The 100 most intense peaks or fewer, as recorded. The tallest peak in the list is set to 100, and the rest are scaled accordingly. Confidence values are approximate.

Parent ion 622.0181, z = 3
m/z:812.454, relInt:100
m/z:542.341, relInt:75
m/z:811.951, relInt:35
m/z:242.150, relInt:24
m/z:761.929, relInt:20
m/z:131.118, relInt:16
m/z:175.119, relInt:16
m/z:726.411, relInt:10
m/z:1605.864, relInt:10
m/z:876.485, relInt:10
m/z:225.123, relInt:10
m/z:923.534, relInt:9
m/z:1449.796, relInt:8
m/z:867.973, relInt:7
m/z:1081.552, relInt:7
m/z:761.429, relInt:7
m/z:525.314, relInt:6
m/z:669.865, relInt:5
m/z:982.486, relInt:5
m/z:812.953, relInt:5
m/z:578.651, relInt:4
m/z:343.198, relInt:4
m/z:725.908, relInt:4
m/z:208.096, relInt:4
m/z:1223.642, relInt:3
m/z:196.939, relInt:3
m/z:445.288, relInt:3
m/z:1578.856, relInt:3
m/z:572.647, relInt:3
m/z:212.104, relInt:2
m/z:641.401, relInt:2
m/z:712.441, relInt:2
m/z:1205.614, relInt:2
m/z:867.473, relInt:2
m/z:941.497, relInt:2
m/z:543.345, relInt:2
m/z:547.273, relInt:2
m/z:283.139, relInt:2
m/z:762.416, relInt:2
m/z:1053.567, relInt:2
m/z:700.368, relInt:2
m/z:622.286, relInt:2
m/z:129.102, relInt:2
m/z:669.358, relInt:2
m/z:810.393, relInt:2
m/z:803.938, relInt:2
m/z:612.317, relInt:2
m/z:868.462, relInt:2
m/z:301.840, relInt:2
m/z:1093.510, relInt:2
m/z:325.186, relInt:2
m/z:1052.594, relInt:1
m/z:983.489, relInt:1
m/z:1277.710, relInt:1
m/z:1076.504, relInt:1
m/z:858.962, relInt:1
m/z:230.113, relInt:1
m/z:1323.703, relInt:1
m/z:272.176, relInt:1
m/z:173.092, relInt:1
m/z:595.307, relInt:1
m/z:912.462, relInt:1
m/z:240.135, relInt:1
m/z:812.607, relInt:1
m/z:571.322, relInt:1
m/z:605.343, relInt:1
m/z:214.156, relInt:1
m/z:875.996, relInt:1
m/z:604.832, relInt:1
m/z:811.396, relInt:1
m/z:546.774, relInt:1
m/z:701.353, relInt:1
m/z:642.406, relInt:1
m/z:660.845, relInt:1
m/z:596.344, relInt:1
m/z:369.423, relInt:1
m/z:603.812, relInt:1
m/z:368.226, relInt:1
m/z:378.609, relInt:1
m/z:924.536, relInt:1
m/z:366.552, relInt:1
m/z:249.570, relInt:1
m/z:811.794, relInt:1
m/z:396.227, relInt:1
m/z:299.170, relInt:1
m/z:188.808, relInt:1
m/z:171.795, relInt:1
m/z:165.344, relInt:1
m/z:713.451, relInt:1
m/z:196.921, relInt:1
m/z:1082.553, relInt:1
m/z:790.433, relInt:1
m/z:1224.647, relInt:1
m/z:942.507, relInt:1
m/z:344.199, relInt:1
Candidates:
1. IQTALEREPNAVPAAKR, probability 0.99
Modified residues: none | Elemental formula: C80H138N26O25 | Monoisotopic mass: 1863.0326 Da | Mass error: -0.1 ppm | Share of listed intensity explained: 69% | Neutral mass: 1863.032 Da
Ion assignments:
175.119	y(1) +R
445.288	y(4) +AAK
542.341	y(5) +P
641.401	y(6) +V
712.441	y(7) +A
923.534	y(9) +PN
1052.594	y(10) +E
669.358	y(12) 2+ +ER
725.908	y(13) 2+ +L
761.429	y(14) 2+ +A
811.951	y(15) 2+ +T
875.996	y(16) 2+ +Q
242.150	b(2) +IQ
343.198	b(3) +T
812.454	b(7)
941.497	b(8) +E
1223.642	b(11) +PNA
612.317	b(11) 2+
525.314	y(5)-NH3
596.344	y(11)-NH3 2+
660.845	y(12)-NH3 2+
1605.864	y(15)-NH3
867.473	y(16)-NH3 2+
225.123	b(2)-NH3
325.186	b(3)-H2O
396.227	b(4)-H2O
1205.614	b(11)-H2O
603.812	b(11)-NH3 2+
214.156	a(2)
173.092	internal TA
212.104	internal PN
230.113	internal QT
240.135	internal PAA
283.139	internal PNA
368.226	internal PAAK
344.199	b(3) M+1
543.345	y(5) M+1
642.406	y(6) M+1
713.451	y(7) M+1
924.536	y(9) M+1
942.507	b(8) M+1
1224.647	b(11) M+1

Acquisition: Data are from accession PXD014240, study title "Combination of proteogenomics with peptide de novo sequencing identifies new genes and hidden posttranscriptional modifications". The sample originates from Sordaria macrospora. Sample conditions: strain: R19027 (wild type); genotype: wild type; genome: PRJNA391581; material: mycelium; time: 7 days; medium: BMM liquid medium; method: trypsin digestion, pH 8. Digestion protease: trypsin.